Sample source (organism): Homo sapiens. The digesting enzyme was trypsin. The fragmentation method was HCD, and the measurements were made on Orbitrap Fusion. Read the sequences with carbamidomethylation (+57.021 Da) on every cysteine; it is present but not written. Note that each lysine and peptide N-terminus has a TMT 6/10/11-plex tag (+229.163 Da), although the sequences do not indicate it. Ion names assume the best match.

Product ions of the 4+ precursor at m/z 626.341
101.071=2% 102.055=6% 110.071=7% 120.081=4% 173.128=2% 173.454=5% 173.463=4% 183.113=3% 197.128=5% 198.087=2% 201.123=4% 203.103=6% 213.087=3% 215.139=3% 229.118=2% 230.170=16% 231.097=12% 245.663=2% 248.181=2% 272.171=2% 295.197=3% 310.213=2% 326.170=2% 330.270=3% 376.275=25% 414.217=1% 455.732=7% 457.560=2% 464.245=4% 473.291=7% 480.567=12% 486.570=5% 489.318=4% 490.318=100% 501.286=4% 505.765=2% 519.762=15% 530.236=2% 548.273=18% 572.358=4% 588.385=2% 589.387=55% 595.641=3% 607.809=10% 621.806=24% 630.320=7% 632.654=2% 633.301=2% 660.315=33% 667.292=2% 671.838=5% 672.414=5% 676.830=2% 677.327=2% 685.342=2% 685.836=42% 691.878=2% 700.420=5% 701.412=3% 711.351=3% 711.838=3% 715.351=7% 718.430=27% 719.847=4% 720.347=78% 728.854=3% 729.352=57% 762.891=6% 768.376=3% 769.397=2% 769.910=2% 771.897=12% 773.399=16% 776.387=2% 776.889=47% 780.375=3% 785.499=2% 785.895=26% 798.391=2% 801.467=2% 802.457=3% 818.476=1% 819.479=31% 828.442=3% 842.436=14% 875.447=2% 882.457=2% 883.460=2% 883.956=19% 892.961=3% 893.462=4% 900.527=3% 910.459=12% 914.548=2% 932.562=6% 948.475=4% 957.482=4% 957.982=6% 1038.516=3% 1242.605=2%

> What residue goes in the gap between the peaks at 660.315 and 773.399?
A residue mass of 113.084, that of leucine or isoleucine (L/I), matches the observed gap of 113.084.

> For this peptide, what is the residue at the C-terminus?
Lysine, written K.

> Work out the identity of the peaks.
490.32	y2
720.35	b13-H2O^2+
729.35	b13^2+
589.39	y3
776.89	b14-H2O^2+
685.84	b12^2+
660.32	b6
819.48	y5
718.43	y4
785.90	b14^2+
376.28	y1
621.81	b11^2+
883.96	b16-H2O^2+
548.27	b10^2+
773.40	b7
230.17	tag ion
519.76	b9^2+
842.44	b15^2+
910.46	b8
231.10	int. TE
473.29	y2-NH3
455.73	b8^2+
110.07	immonium H
203.10	int. TE-CO
932.56	y6
957.98	b17^2+ isotope
102.06	immonium E
197.13	int. LT-H2O
700.42	y4-H2O
948.48	b17-H2O^2+
120.08	immonium F
201.12	int. SL
893.46	b16^2+ isotope
957.48	b17^2+
572.36	y3-NH3
183.11	int. SL-H2O
1038.52	b9
215.14	int. LT
213.09	int. TE-H2O
295.20	y3^2+
892.96	b16^2+
802.46	y5-NH3
914.55	y6-H2O
677.33	b12-NH3^2+
173.13	int. SL-CO
101.07	immonium Q
801.47	y5-H2O
1242.61	b11
676.83	b12-H2O^2+
229.12	int. DI
245.66	y2^2+

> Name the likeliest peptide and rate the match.
1. SGGGGDIHQGFQSLLTEVNK	0.99

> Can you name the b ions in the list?
b6, b7, b8, b9, b10, b11, b12, b13, b14, b15, b16 and b17.